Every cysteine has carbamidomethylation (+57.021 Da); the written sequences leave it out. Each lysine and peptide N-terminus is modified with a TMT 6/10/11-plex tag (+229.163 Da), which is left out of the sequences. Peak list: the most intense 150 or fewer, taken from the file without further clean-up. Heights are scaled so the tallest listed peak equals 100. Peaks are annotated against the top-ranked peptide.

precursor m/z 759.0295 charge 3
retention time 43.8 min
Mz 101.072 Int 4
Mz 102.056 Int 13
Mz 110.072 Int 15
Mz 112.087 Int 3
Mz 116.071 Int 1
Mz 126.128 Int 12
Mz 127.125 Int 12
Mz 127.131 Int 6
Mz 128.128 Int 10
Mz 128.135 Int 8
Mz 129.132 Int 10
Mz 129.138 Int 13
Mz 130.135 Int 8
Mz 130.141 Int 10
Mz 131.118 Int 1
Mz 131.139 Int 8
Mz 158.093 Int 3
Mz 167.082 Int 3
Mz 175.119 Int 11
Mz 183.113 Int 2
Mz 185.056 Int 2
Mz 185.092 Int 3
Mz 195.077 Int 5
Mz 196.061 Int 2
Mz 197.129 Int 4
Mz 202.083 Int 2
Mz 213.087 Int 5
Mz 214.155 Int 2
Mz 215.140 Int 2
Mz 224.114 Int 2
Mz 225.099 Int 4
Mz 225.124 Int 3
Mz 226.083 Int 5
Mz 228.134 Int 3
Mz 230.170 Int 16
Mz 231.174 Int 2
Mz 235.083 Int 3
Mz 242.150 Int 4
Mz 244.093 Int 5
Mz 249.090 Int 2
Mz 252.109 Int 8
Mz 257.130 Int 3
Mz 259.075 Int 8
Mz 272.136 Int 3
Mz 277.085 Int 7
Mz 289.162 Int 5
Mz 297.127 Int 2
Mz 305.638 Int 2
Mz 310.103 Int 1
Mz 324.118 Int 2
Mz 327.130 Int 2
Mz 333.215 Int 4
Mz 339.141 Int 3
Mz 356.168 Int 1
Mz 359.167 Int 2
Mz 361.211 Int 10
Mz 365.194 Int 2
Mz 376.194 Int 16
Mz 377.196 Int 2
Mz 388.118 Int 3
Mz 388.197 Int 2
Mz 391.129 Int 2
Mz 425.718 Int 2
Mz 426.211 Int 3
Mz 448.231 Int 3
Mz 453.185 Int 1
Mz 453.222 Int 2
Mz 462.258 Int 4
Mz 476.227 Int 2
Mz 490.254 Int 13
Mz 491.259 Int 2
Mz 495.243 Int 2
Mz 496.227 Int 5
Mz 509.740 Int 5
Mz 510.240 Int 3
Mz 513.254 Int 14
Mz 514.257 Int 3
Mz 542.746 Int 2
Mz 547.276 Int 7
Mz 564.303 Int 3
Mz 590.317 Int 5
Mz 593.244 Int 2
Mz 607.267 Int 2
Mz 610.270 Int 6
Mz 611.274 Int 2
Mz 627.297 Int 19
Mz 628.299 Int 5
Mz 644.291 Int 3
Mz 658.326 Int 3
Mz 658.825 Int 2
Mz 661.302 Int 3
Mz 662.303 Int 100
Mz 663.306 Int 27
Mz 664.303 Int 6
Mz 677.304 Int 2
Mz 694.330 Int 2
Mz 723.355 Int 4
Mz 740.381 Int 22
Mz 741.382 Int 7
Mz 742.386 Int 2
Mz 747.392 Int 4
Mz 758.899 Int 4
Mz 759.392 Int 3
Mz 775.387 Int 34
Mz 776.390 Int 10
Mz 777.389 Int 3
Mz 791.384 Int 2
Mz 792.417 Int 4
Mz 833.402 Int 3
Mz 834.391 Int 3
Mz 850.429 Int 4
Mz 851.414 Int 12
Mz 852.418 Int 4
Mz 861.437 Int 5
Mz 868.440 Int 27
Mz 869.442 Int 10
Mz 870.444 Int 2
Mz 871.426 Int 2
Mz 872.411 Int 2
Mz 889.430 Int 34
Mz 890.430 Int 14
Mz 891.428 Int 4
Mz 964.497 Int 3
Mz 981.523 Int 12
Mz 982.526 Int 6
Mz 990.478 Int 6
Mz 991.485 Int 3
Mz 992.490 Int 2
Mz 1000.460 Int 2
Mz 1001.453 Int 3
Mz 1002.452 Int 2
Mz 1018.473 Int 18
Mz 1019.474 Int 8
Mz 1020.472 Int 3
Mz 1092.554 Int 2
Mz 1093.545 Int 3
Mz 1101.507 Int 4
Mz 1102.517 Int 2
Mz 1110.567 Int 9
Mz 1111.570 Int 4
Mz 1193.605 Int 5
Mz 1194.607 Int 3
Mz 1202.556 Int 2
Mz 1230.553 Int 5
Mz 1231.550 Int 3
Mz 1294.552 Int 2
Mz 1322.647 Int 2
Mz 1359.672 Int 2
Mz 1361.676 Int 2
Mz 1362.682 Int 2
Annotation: 175.119 [y1]; 289.162 [y2]; 376.194 [y3]; 513.254 [y4]; 257.130 [y4²⁺]; 627.297 [y5]; 740.381 [y6]; 868.440 [y7]; 981.523 [y8]; 1110.567 [y9]; 361.211 [b1]; 490.254 [b2]; 547.276 [b3]; 662.303 [b4]; 775.387 [b5]; 889.430 [b6]; 1018.473 [b7]; 1294.552 [b9]; 158.093 [y1-NH3]; 272.136 [y2-NH3]; 359.167 [y3-NH3]; 495.243 [y4-H2O]; 496.227 [y4-NH3]; 610.270 [y5-NH3]; 305.638 [y5-NH3²⁺]; 723.355 [y6-NH3]; 850.429 [y7-H2O]; 851.414 [y7-NH3]; 425.718 [y7-H2O²⁺]; 426.211 [y7-NH3²⁺]; 964.497 [y8-NH3]; 1092.554 [y9-H2O]; 1093.545 [y9-NH3]; 1193.605 [y10-CH4SO]; 1322.647 [y11-CH4SO]; 644.291 [b4-H2O]; 871.426 [b6-H2O]; 872.411 [b6-NH3]; 1000.460 [b7-H2O]; 1001.453 [b7-NH3]; 1101.507 [b8-CH4SO]; 1230.553 [b9-CH4SO]; 333.215 [a1]; 462.258 [a2]; 747.392 [a5]; 861.437 [a6]; 990.478 [a7]; 202.083 [int. SN]; 214.155 [int. IQ-CO]; 224.114 [int. NH-CO]; 225.099 [int. HS]; 226.083 [int. NE-H2O]; 228.134 [int. LN]; 242.150 [int. IQ]; 244.093 [int. NE]; 249.090 [int. EM[Oxidation]-CO]; 252.109 [int. NH]; 259.075 [int. EM[Oxidation]-H2O]; 277.085 [int. EM[Oxidation]]; 339.141 [int. NHS]; 365.194 [int. LNH]; 391.129 [int. NEM[Oxidation]]; 453.185 [int. NHSN]; 101.072 [imm(Q)]; 102.056 [imm(E)]; 110.072 [imm(H)]; 112.087 [imm(R-NH3)]; 230.170 [tag ion]; 126.128 [tag reporter]; 127.125 [tag reporter]; 127.131 [tag reporter]; 128.128 [tag reporter]; 128.135 [tag reporter]; 129.132 [tag reporter]; 129.138 [tag reporter]; 130.135 [tag reporter]; 130.141 [tag reporter]; 131.139 [tag reporter]; 231.174 [tag ion+i]; 377.196 [y3+i]; 491.259 [b2+i]; 514.257 [y4+i]; 611.274 [y5-NH3+i]; 628.299 [y5+i]; 663.306 [b4+i]; 664.303 [b4+2i]; 741.382 [y6+i]; 742.386 [y6+2i]; 776.390 [b5+i]; 777.389 [b5+2i]; 852.418 [y7-NH3+i]; 869.442 [y7+i]; 870.444 [y7+2i]; 890.430 [b6+i]; 891.428 [b6+2i]; 982.526 [y8+i]; 991.485 [a7+i]; 992.490 [a7+2i]; 1002.452 [b7-NH3+i]; 1019.474 [b7+i]; 1020.472 [b7+2i]; 1102.517 [b8-CH4SO+i]; 1111.570 [y9+i]; 1194.607 [y10-CH4SO+i]; 1231.550 [b9-CH4SO+i]
Potential peptides:
1. MEGDLNEM[Oxidation]EIQLNHSNR | 99%
Modifications: oxidation on M8
Formula: C89[13C]4H152N27[15N]O34S2
Share of listed intensity explained: 88%
Bonds covered: 16 of 16
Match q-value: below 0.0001

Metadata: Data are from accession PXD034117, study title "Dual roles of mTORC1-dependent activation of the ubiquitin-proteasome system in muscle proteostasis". Taxon: Mus musculus. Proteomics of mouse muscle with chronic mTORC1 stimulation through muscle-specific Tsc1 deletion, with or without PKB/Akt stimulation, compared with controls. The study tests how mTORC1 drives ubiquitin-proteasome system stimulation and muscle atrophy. Digestion protease: trypsin. The mass spectrometer used for acquisition was Q Exactive HF.